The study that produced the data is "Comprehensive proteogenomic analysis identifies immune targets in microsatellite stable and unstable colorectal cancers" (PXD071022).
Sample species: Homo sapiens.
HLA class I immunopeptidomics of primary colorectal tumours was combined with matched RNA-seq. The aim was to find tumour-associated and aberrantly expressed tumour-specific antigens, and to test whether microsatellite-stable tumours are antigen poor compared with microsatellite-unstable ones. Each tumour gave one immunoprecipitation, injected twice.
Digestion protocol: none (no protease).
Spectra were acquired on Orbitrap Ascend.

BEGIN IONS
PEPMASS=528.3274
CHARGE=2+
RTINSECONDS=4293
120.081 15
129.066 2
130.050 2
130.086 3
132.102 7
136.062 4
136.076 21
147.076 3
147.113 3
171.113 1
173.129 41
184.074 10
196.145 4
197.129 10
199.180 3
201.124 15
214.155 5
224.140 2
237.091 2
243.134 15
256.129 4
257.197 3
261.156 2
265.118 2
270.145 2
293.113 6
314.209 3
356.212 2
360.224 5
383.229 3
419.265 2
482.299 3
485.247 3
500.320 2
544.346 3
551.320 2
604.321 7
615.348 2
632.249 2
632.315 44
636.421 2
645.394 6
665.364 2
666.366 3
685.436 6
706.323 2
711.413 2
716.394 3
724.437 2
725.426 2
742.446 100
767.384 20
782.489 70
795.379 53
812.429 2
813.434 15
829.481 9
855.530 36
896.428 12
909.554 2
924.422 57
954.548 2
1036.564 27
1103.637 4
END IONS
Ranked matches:
1. SILPTAIVNK 99%
Modified residues: none
Calculated mass: 1054.6386 Da
Precursor error: +1.5 ppm
Intensity explained: 33%
Protein: Zinc finger protein ZFPM2 (ZFPM2, Q8WW38)
Location: 238-247
Interpreted peaks: 147.113 y1 | 261.156 y2 | 360.224 y3 | 544.346 y5 | 645.394 y6 | 742.446 y7 | 855.530 y8 | 201.124 b2 | 314.209 b3 | 130.086 y1-NH3 | 724.437 y7-H2O | 725.426 y7-NH3 | 419.265 y8-H2O²⁺ | 173.129 a2 | 270.145 internal-PTA | 383.229 internal-LPTA | 482.299 internal-PTAIV